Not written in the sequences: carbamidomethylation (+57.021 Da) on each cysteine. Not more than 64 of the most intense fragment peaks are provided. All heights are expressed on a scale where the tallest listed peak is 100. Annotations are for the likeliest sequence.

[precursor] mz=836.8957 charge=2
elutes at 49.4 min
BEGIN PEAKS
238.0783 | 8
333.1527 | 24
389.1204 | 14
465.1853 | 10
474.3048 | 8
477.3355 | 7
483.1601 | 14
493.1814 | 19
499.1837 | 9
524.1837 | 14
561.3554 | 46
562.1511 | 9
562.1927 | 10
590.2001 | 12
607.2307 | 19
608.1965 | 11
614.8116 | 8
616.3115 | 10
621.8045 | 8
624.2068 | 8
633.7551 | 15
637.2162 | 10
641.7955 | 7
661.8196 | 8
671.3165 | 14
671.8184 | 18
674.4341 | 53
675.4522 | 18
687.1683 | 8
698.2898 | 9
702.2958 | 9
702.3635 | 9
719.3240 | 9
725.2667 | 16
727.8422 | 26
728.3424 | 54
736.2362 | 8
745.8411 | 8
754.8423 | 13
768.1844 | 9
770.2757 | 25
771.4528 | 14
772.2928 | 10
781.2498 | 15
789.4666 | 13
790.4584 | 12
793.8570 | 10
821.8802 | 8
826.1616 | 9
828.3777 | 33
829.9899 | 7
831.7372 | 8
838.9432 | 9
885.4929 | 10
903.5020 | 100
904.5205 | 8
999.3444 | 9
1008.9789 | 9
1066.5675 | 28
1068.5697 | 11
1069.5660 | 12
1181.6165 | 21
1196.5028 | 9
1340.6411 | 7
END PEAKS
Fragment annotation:
| m/z | ion |
|---|---|
| 333.1527 | b3 |
| 389.1204 | internal NCN |
| 465.1853 | a4 |
| 493.1814 | b4 |
| 561.3554 | y5 |
| 590.2001 | b5-17 |
| 607.2307 | b5 |
| 661.8196 | y11-18(2+) |
| 674.4341 | y6 |
| 719.3240 | y12-17(2+) |
| 727.8422 | y12(2+) |
| 754.8423 | y13-17(2+) |
| 770.2757 | b6 |
| 771.4528 | y7-18 |
| 789.4666 | y7 |
| 828.3777 | prec-17(2+) |
| 885.4929 | y8-18 |
| 903.5020 | y8 |
| 999.3444 | b8 |
| 1066.5675 | y9 |
| 1340.6411 | y11 |
Ranked matches:
- FANCNYNDISTLLK [99%]
Modified residues: only the fixed ones; Calculated mass: 1671.7927 Da; Precursor error: -9.4 ppm; Cleavages seen: 8 of 13; Precursor neutral mass: 1671.777 Da

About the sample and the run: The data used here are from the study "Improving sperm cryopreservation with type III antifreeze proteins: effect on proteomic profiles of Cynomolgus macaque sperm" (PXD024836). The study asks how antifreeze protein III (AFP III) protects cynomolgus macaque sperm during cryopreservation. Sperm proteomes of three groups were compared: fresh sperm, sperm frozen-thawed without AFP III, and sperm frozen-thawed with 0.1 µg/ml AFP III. Recorded for this sample: organism: Macaca fascicularis; material: sperm. Digestion: trypsin. Acquired on timsTOF Pro.